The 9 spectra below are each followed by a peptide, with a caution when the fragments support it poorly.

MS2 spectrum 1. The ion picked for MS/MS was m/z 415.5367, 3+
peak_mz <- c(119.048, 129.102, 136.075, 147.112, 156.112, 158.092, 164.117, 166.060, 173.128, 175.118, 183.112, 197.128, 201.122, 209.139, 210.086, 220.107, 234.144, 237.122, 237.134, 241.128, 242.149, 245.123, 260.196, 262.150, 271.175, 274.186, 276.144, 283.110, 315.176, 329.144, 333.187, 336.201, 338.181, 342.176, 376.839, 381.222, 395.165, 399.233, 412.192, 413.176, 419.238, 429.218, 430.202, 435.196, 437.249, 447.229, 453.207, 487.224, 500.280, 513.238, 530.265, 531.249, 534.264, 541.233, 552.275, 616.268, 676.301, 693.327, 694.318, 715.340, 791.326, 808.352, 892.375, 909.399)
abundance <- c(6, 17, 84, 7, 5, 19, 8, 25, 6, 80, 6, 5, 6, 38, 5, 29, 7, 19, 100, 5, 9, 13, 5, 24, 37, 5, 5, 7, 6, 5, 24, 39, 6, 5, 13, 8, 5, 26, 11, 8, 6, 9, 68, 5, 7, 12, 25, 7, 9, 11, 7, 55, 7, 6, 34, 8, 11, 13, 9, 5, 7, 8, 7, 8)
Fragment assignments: nothing assigned
Matches: unassigned

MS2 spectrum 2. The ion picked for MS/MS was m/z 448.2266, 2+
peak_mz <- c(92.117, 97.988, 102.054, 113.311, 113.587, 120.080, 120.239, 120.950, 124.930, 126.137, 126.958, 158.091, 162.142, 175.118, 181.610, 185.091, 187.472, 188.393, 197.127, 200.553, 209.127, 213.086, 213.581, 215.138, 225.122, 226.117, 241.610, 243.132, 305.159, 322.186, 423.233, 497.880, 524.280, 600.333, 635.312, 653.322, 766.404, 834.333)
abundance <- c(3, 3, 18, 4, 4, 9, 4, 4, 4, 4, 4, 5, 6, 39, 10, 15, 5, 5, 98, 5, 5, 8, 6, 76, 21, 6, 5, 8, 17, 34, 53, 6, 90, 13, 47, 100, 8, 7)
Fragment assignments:
a1: 102.054
immonium F: 120.080
y1-NH3: 158.091
y1: 175.118
a2: 215.138
b2-H2O: 225.122
b2: 243.132
y2-NH3: 305.159
y2: 322.186
y3: 423.233
y4: 524.280
y5-H2O: 635.312
y5: 653.322
y6: 766.404
Matches:
1. ELETTFR - 99%
Mods: none | Molecular formula: C39H62N10O14 | Error: -6.7 ppm

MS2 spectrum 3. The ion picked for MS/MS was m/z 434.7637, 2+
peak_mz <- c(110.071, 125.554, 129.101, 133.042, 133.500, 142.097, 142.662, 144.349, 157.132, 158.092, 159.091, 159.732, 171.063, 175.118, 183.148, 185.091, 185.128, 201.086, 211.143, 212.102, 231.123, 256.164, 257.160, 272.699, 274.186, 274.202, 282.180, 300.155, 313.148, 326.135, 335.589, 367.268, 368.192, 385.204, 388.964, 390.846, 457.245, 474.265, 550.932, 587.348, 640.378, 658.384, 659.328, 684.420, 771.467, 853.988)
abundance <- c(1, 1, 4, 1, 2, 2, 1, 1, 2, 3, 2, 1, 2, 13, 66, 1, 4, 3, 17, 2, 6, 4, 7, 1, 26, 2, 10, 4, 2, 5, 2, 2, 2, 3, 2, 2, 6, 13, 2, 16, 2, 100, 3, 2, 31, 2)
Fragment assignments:
internal IA-CO: 157.132
y1-NH3: 158.092
y1: 175.118
a2: 183.148
internal IA: 185.128
internal AE: 201.086
b2: 211.143
internal AIA: 256.164
y2-NH3: 257.160
y2: 274.186
b3: 282.180
internal AEV: 300.155
internal AIAE: 385.204
y4: 474.265
y5: 587.348
y6-H2O: 640.378
y6: 658.384
y7: 771.467
Matches:
1. PIAIAEVR - 95%
Mods: none | Molecular formula: C39H69N11O11 | Error: -5.7 ppm

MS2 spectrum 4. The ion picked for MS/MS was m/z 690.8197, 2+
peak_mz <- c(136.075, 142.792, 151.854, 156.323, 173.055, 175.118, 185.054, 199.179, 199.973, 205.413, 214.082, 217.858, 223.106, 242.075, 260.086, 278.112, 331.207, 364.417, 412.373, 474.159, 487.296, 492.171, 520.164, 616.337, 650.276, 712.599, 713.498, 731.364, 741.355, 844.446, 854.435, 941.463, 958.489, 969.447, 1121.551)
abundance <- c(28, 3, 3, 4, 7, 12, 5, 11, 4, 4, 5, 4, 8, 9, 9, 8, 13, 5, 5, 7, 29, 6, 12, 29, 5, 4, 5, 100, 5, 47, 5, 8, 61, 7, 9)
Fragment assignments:
immonium Y: 136.075
b2: 173.055
y1: 175.118
b3-H2O: 242.075
b3: 260.086
internal YN: 278.112
y3: 331.207
y5: 487.296
b5-NH3: 520.164
y6: 616.337
b6: 650.276
y7: 731.364
y8: 844.446
y9-NH3: 941.463
y9: 958.489
y10: 1121.551
Matches:
1. DGSYNIDQ(deam)GVGVR - 99%
Mods: deamidation on Q8 | Molecular formula: C57H89N17O23 | Error: -5.0 ppm

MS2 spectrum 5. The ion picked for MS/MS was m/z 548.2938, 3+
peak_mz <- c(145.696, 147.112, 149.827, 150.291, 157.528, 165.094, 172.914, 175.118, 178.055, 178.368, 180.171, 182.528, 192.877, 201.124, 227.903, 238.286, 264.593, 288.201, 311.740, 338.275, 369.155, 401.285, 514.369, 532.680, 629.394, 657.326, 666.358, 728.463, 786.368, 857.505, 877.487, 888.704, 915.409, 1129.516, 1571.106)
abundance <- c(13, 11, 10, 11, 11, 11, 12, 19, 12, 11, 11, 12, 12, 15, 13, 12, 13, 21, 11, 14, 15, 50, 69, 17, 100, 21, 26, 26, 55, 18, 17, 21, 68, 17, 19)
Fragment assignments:
y1: 175.118
internal VT: 201.124
y2: 288.201
y3: 401.285
y4: 514.369
y5: 629.394
b6: 657.326
y6: 728.463
b7: 786.368
y7: 857.505
b8: 915.409
b10: 1129.516
Matches:
1. DNRVTAEEVDILLR - 99%
Mods: none | Molecular formula: C69H119N21O25 | Error: -5.5 ppm

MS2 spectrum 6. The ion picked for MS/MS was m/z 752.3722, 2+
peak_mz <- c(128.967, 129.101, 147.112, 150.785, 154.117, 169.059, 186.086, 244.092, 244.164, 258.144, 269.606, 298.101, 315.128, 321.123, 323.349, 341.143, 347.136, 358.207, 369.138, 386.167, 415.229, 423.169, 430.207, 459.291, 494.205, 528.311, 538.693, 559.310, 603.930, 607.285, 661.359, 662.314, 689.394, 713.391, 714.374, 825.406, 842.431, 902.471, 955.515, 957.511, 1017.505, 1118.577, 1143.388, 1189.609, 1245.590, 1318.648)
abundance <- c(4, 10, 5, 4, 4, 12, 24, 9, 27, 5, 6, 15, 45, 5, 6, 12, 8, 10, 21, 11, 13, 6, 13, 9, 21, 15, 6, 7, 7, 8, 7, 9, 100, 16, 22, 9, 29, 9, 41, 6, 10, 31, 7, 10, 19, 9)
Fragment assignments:
y1-H2O: 129.101
y1: 147.112
b2-NH3: 169.059
b2: 186.086
internal NE: 244.092
y2: 244.164
b3-NH3: 298.101
b3: 315.128
y3: 358.207
b4-NH3: 369.138
b4: 386.167
y4: 415.229
y5: 528.311
b6: 662.314
y7: 714.374
y8-NH3: 825.406
y8: 842.431
y9: 955.515
y10: 1118.577
y11: 1189.609
y12: 1318.648
Matches:
1. ANEAYLQGQ(deam)LGNPK - 85%
2. ANEAYLQ(deam)GQLGNPK - 15%
Mods: deamidation on Q9 | Molecular formula: C65H102N18O23 | Error: -4.4 ppm

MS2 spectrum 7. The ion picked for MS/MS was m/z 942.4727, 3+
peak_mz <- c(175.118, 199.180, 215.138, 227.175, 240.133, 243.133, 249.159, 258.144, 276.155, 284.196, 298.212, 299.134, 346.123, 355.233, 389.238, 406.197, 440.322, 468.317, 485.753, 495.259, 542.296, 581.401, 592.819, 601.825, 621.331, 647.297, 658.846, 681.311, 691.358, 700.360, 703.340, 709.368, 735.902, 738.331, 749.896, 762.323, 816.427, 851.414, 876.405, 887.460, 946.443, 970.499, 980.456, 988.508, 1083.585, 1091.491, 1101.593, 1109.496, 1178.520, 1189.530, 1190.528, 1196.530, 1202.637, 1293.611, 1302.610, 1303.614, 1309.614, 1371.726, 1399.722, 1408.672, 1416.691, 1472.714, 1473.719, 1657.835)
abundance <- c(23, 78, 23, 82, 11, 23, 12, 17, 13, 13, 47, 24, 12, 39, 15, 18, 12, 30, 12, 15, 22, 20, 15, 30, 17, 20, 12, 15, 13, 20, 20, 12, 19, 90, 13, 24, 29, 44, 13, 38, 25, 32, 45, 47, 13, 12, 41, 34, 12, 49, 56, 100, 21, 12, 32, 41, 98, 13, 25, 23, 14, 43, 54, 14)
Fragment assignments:
internal TL: 215.138
internal EI: 243.133
y2-H2O: 258.144
y2: 276.155
internal SEE: 346.123
y3: 389.238
b9-H2O^2+: 485.753
b10-H2O^2+: 542.296
b11-H2O^2+: 592.819
b11^2+: 601.825
b12-H2O^2+: 621.331
b13^2+: 658.846
y5: 681.311
b14-H2O^2+: 700.360
b6: 703.340
b14^2+: 709.368
y6: 738.331
b15-H2O^2+: 749.896
b7: 816.427
y7: 851.414
b8: 887.460
b9-H2O: 970.499
y8: 980.456
b9: 988.508
b10-H2O: 1083.585
y9-H2O: 1091.491
b10: 1101.593
y9: 1109.496
y10-H2O: 1178.520
y10: 1196.530
b11: 1202.637
y11: 1309.614
b14-H2O: 1399.722
y12: 1408.672
Matches:
1. KAM(ox)LQDIATLTGGTVISEEIGM(diox)ELEK - 85%
Mods: oxidation on M3 and dioxidation on M22 | Molecular formula: C119H205N29O45S2 | Error: -4.4 ppm

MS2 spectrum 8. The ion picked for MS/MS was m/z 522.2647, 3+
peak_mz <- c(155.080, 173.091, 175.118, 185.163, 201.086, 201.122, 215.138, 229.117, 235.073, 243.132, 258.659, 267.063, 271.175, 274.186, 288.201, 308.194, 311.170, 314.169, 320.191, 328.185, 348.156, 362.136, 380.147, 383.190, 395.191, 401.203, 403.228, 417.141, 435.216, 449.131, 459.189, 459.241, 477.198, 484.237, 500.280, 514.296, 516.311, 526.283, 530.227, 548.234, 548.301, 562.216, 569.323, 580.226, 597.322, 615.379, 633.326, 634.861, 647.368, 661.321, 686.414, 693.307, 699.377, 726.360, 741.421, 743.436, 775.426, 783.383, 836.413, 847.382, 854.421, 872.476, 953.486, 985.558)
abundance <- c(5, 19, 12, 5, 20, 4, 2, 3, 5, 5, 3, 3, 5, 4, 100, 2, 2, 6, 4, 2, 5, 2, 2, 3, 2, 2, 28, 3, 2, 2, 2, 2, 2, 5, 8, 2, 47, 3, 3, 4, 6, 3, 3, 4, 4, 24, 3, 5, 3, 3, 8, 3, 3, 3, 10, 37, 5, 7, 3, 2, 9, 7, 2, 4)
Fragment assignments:
y1: 175.118
b2: 235.073
y4^2+: 258.659
y5^2+: 308.194
y3: 403.228
y4: 516.311
y5: 615.379
y6: 743.436
Matches:
1. M(ox)SEQLTDQVLVER picked at isotope +1 - 85%
Mods: oxidation on M1 | Molecular formula: C64H110N18O25S

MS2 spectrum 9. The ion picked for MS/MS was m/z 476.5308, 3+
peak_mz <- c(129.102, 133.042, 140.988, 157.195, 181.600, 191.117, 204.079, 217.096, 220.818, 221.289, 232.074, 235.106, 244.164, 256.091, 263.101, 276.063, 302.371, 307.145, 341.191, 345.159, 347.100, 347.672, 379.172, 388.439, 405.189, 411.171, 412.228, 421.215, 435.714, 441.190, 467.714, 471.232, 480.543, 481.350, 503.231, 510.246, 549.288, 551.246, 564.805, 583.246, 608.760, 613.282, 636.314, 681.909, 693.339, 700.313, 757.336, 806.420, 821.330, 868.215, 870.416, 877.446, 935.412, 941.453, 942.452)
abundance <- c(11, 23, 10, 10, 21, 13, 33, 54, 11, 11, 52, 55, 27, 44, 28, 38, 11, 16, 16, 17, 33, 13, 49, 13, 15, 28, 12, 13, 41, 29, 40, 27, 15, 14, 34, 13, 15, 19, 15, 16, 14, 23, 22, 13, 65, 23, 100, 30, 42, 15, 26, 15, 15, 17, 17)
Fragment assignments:
immonium C(cam): 133.042
a2: 235.106
b2: 263.101
y7^2+: 411.171
y8^2+: 467.714
y9^2+: 503.231
y10^2+: 583.246
y7: 821.330
Matches:
1. FDC(cam)ALGSHAM(diox)MR - 20%
2. FDC(cam)ALGSHAMM(diox)R - 10%
3. FDC(cam)ALGSHSM(ox)MR - 5%

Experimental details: Digestion protease: trypsin. Acquisition details: instrument Orbitrap Fusion Lumos, fragmentation HCD.